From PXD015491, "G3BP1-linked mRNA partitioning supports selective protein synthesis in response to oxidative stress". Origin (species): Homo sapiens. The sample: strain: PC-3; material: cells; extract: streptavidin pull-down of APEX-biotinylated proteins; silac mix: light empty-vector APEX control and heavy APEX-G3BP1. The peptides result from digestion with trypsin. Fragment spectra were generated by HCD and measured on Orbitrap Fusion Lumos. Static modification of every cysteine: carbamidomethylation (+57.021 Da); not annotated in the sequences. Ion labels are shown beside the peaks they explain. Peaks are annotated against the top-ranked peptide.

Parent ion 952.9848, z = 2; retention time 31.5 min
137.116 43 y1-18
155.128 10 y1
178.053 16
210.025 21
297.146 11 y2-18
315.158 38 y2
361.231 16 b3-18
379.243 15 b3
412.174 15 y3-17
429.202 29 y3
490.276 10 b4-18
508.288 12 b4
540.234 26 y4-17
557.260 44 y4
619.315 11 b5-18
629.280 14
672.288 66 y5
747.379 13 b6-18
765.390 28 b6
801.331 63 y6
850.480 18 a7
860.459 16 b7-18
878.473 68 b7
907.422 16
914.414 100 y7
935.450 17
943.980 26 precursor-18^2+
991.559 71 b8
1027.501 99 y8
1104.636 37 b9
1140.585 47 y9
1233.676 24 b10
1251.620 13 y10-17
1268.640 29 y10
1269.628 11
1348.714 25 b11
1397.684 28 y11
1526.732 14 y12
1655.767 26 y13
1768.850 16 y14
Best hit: K[+8.0142]LEEEQIILEDQNCK[+8.0142]
Reliability: near certain, 99%
Formula: C67[13C]12H133N17[15N]4O30S | Matched intensity: 92% | Bond coverage: 14 of 14 | Organism: Homo sapiens | Observed mass: 1903.955 Da | Stretches of unproven order: none